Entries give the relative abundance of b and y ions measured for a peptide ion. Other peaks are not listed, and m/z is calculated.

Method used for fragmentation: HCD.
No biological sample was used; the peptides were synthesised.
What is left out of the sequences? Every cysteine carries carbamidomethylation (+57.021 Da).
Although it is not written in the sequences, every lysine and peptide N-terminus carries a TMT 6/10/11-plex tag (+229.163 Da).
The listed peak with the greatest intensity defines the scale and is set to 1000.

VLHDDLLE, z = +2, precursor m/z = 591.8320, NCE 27
<peaks>
(148.060 | 20) [y_1]
(261.145 | 60) [y_2]
(347.708 | 20) [b_4++]
(405.221 | 740) [b_5++]
(442.323 | 20) [b_2]
(461.763 | 1000) [b_6++]
(518.305 | 270) [b_7++]
(579.382 | 30) [b_3]
(694.409 | 30) [b_4]
(809.435 | 80) [b_5]
(922.520 | 100) [b_6]
(1035.604 | 10) [b_7]
</peaks>

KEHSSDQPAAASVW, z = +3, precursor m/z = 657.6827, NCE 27
<peaks>
(205.097 | 514) [y_1]
(304.166 | 200) [y_2]
(391.198 | 14) [y_3]
(571.814 | 171) [b_6++]
(635.843 | 1000) [b_7++]
(684.370 | 29) [b_8++]
(719.888 | 486) [b_9++]
(755.407 | 586) [b_10++]
(790.925 | 529) [b_11++]
(834.441 | 457) [b_12++]
(883.976 | 157) [b_13++]
(1142.621 | 29) [b_6]
(1270.679 | 14) [b_7]
</peaks>

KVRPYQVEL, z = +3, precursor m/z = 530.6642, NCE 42
<peaks>
(132.102 | 396) [y_1]
(294.218 | 77) [b_1++]
(343.752 | 99) [b_2++]
(421.802 | 154) [b_3++]
(470.329 | 33) [b_4++]
(551.860 | 516) [b_5++]
(587.428 | 33) [b_1]
(615.890 | 1000) [b_6++]
(665.424 | 132) [b_7++]
(686.497 | 22) [b_2]
(729.945 | 88) [b_8++]
(904.489 | 22) [y_7]
(1230.772 | 22) [b_6]
</peaks>

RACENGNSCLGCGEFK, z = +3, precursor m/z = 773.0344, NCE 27
<peaks>
(373.694 | 180) [b_4++]
(376.276 | 340) [y_1]
(386.271 | 40) [b_1]
(430.716 | 70) [b_5++]
(435.223 | 160) [y_5++]
(463.734 | 80) [y_6++]
(516.248 | 200) [b_7++]
(520.276 | 100) [y_7++]
(523.344 | 680) [y_2]
(559.764 | 250) [b_8++]
(600.291 | 60) [y_8++]
(639.779 | 1000) [b_9++]
(643.807 | 80) [y_9++]
(652.387 | 210) [y_3]
(696.322 | 990) [b_10++]
(709.408 | 860) [y_4]
(724.832 | 490) [b_11++]
(746.382 | 80) [b_4]
(804.848 | 670) [b_12++]
(833.358 | 230) [b_13++]
(860.425 | 60) [b_5]
(869.439 | 290) [y_5]
(897.880 | 470) [b_14++]
(926.460 | 980) [y_6]
(971.414 | 120) [b_15++]
(1031.489 | 60) [b_7]
(1039.544 | 170) [y_7]
(1118.521 | 40) [b_8]
(1199.575 | 40) [y_8]
(1391.636 | 50) [b_10]
(1448.657 | 50) [b_11]
</peaks>